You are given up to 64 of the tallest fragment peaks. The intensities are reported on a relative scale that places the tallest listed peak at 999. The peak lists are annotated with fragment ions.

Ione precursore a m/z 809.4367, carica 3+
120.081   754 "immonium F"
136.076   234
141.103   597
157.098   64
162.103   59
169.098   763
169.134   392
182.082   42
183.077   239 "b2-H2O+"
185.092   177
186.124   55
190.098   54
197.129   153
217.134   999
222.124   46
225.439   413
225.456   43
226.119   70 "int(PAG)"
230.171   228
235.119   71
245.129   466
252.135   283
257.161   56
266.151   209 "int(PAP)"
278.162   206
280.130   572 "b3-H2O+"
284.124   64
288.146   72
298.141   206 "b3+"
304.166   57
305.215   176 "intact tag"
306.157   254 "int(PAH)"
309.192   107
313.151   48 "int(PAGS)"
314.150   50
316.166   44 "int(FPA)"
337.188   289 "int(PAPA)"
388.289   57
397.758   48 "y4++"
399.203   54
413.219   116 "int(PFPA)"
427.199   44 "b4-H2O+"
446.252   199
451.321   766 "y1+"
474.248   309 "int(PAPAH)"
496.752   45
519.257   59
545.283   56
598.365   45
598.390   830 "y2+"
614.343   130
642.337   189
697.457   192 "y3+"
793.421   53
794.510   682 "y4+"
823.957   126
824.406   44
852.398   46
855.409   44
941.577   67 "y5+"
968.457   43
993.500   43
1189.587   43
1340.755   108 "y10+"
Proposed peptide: (ac)-ASPFPAPAPAHPAGSSFPVFK(tmtpro) (0.90)
Modified residues: acetylation on the N-terminus and a TMTpro tag on K21 | Molecular formula: C110[13C]7H169N25[15N]2O29 | Calculated mass: 2425.2755 Da | Cleavages seen: 7 of 20 | Source protein: Beta-arrestin-1 (Arrb1, A0A8L2QMJ8) | Protein's organism: Rattus norvegicus | Observed mass: 2425.288 Da

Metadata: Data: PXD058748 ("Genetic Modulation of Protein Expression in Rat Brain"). The origin of the sample is Rattus norvegicus. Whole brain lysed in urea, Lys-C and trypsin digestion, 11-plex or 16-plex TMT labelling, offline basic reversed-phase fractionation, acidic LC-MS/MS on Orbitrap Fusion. Conditions of this sample: material: whole brain. Protein digestion was performed with trypsin. Mass spectrometer: Orbitrap Fusion. Fragmentation method: HCD.